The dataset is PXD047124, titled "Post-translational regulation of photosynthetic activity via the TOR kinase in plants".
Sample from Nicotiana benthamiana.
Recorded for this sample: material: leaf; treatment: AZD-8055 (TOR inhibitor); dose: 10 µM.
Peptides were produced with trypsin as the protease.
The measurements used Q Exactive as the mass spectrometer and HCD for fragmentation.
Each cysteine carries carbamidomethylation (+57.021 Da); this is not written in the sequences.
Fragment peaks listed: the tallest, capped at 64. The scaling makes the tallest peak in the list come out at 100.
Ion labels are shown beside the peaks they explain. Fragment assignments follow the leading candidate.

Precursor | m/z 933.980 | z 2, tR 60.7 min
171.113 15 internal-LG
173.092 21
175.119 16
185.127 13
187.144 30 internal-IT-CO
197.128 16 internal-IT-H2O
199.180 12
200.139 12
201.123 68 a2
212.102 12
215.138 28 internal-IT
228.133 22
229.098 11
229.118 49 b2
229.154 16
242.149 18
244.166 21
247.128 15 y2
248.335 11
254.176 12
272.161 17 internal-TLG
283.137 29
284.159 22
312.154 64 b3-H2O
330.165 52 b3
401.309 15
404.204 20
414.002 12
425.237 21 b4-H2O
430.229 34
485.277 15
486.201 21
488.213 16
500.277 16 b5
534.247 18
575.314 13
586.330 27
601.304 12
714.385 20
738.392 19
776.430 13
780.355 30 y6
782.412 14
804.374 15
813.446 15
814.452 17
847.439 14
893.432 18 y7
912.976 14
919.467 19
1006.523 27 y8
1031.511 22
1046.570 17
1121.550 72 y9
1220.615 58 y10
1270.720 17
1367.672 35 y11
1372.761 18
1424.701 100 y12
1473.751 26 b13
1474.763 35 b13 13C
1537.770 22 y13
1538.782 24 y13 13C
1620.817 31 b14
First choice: DITLGFVDLLRDDFVE (99%)
Modifications: none; Formula: C85H131N19O28; Matched intensity: 56%; Order not shown by the fragments: D1-I2, R11-D13, V15-E16